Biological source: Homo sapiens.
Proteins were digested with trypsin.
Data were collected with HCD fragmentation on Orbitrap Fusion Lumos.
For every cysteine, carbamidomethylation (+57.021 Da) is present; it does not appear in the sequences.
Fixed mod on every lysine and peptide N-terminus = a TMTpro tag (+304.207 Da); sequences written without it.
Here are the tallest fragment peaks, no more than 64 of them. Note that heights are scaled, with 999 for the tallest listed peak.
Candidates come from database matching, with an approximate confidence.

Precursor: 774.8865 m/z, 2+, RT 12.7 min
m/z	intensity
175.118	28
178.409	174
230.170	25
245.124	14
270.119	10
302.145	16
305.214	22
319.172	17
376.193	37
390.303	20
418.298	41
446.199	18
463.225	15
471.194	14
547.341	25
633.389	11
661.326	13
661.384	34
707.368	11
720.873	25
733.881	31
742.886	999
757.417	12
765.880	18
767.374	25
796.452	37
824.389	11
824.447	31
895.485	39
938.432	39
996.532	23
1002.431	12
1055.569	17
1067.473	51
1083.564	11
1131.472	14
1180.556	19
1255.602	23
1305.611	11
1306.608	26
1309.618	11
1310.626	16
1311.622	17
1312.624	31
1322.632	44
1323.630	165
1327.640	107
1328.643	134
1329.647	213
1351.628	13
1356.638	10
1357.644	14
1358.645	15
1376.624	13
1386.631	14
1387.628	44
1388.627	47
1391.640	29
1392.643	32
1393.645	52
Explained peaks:
175.118 y1
245.124 y2-NH3
302.145 y3-NH3
305.214 cleaved tag
319.172 y3
390.303 a1
418.298 b1
547.341 b2
633.389 a3
661.326 y7-CH4SO
661.384 b3
742.886 precursor-CH4SO^2
765.880 precursor-H2O^2
796.452 a4
824.389 y8-CH4SO
824.447 b4
895.485 b5
938.432 y9-CH4SO
996.532 b6
1002.431 y9
1055.569 a7
1067.473 y10-CH4SO
1083.564 b7
1131.472 y10
1356.638 b10-H2O
1357.644 b10-H2O M+1
1358.645 b10-H2O M+2
Interpretation: LENYATSM[Oxidation]GSR
Confidence: 0.90
PTMs: oxidation on M8
Formula: C58[13C]7H106N16[15N]2O23S
Calculated monoisotopic mass: 1547.7574 Da
Error: +0.6 ppm
Matched intensity: 52%
Neutral mass: 1547.758 Da
Cleavage: one end was not made by the enzyme
Residues whose order the peaks leave open: G9-S10